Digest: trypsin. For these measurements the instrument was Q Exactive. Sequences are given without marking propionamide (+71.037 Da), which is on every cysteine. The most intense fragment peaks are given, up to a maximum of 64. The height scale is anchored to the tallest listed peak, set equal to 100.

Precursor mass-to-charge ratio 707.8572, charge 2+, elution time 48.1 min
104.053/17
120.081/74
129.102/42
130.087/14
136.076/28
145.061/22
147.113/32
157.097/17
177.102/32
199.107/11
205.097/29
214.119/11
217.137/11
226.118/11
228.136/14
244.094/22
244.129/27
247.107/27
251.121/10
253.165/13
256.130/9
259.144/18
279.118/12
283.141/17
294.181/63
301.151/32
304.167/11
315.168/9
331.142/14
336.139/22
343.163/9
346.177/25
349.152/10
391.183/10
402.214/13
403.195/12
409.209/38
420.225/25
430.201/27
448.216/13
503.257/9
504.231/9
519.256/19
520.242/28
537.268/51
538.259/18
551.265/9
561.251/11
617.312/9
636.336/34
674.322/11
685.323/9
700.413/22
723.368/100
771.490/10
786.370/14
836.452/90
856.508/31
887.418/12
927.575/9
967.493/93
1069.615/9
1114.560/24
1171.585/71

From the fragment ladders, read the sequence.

The precursor ion (m/z 707.8572, charge 2+) has a neutral mass of 1413.700 Da.

From a start of water plus a proton (19.018), the y ions read from the C-terminal end:
y1 147.113: +128.095 = K
y2 294.181: +147.068 = F
y3 409.209: +115.028 = D
y4 537.268: +128.059 = Q
y5 636.336: +99.068 = V
y6 723.368: +87.032 = S
y7 836.452: +113.084 = L/I
y8 967.493: +131.041 = M
y9 1114.560: +147.067 = F
y10 1171.585: +57.025 = G
Remainder from the last y ion to MH+: 243.12 = perhaps D + K, or R + S (order unknown)

b ladder, starting at 1.007 for a proton, read from the N-terminus:
b2 145.061: +144.054 = perhaps G + S (order unknown)
b3 244.129: +99.068 = V
b4 301.151: +57.022 = G
b5 448.216: +147.065 = F

The steps fix {144.054}VGFMLSVQDFK, where a mass stands for residues that they leave open. L is written for L/I.

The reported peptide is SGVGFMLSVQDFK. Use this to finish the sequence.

- SG: calculated 144.053, observed 144.054
Its calculated mass is 1413.696 Da, and the precursor gives 1413.700.

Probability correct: 0.99
Identified fragments:
m/z 104.05: immonium M
m/z 120.08: immonium F
m/z 129.10: y1-H2O
m/z 130.09: y1-NH3
m/z 145.06: b2
m/z 147.11: y1
m/z 157.10: int(GV)
m/z 177.10: int(GF-CO)
m/z 205.10: int(GF)
m/z 214.12: int(GVG)
m/z 226.12: b3-H2O
m/z 228.14: int(VQ)
m/z 244.09: int(QD)
m/z 244.13: b3
m/z 251.12: int(FM-CO)
m/z 279.12: int(FM)
m/z 283.14: b4-H2O
m/z 294.18: y2
m/z 301.15: b4
m/z 304.17: int(VGF)
m/z 315.17: int(SVQ)
m/z 336.14: int(GFM)
m/z 343.16: int(VQD)
m/z 409.21: y3
m/z 420.23: a5
m/z 448.22: b5
m/z 519.26: y4-H2O
m/z 520.24: y4-NH3
m/z 537.27: y4
m/z 561.25: b6-H2O
m/z 636.34: y5
m/z 723.37: y6
m/z 836.45: y7
m/z 967.49: y8
m/z 1114.56: y9
m/z 1171.59: y10
Probable co-eluting peptide: LRPYLGVGVNYTTFFDEK, 3+, precursor 707.03. Ions: y3 391.18, y5 685.32, b6 700.41, y6 786.37, b8 856.51, y7 887.42, b10 1069.62